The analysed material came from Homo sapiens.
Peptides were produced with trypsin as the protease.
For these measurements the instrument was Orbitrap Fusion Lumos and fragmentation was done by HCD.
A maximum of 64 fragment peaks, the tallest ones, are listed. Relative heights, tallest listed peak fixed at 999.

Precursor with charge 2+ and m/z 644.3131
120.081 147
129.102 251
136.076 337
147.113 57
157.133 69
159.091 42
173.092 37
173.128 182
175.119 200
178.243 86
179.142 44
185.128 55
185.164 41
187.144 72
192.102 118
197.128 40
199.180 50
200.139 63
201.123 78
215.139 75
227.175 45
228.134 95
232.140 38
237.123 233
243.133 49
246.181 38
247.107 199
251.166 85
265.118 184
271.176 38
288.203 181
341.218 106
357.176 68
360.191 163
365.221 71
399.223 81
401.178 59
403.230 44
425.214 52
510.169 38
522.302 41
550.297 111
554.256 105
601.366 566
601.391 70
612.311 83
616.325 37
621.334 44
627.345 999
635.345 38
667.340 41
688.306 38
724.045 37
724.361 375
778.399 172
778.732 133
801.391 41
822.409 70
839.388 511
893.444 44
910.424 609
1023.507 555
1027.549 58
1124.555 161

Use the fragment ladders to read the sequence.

The precursor appears at m/z 644.3131 with charge 2+; its neutral mass is 1286.612 Da.

The y ions, taken from the C-terminus, build up from water plus a proton (19.018):
y1 175.119: +156.101 = R
y3 425.214: +250.095 = a mass that would fit C + F, or S + Y
y4 554.256: +129.042 = E
y5 667.340: +113.084 = L/I
y6 724.361: +57.021 = G
y7 839.388: +115.027 = D
y8 910.424: +71.036 = A
y9 1023.507: +113.083 = L/I
y10 1124.555: +101.048 = T
From the final y ion to the whole peptide (MH+): 163.06 = Y

Sequence with mass gaps: YTLADGLE<250.095>R. L = Leu or Ile.

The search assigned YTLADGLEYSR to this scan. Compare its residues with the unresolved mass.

The gap of 250.095 is YS, calculated 250.095.
The whole peptide comes to 1286.614 Da, against 1286.612 measured.

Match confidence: almost certain
Assignments:
ion	m/z
immonium Y	136.076
int LA-CO	157.133
y1+	175.119
int LA	185.128
int TL-CO	187.144
int TL-H2O	197.128
int TL	215.139
a2+	237.123
int LE	243.133
b2-H2O+	247.107
b2+	265.118
int LADG	357.176
b3-H2O+	360.191
y3+	425.214
y4+	554.256
y5+	667.340
y6+	724.361
y7+	839.388
y8+	910.424
y9+	1023.507
y10+	1124.555